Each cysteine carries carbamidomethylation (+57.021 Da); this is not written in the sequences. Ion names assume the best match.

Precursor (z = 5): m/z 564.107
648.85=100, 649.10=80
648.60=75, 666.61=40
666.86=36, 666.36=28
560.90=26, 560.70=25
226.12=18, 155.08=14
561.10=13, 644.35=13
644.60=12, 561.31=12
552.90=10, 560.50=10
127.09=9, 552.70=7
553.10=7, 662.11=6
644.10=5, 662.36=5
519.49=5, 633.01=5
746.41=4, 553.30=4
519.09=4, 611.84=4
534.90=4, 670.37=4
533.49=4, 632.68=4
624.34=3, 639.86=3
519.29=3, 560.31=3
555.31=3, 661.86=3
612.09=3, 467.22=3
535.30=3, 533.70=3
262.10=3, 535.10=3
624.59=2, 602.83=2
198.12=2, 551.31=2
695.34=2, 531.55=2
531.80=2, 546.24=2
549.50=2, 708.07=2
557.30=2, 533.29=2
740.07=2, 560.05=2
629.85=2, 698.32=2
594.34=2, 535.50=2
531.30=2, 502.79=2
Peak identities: {"262.10": "y2", "698.32": "y6", "632.68": "y16^3", "670.37": "y17^3", "708.07": "y18^3", "746.41": "y19^3", "519.09": "y23^5", "533.29": "y24^5", "155.08": "b2", "226.12": "b3", "467.22": "b6", "695.34": "b8", "127.09": "a2", "198.12": "a3", "560.50": "parent-H2O^5", "560.70": "parent-NH3^5", "519.29": "y23^5 13C", "533.49": "y24^5 13C", "533.70": "y24^5 13C2", "560.90": "parent-NH3^5 13C", "561.10": "parent-NH3^5 13C2", "561.31": "parent-NH3^5 13C3"}
Plausible peptides: {"GPAPSGLDLLHRLLLLDHSLADHLNE": "90%"}
Bonds covered: 9 of 25 | Residues the ladder does not order: G1-P2, P4-G6, H11-L20, A21-L24, N25-E26

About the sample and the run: The sample: run type: standard. Fragmentation mode: HCD. Source: synthetic peptides.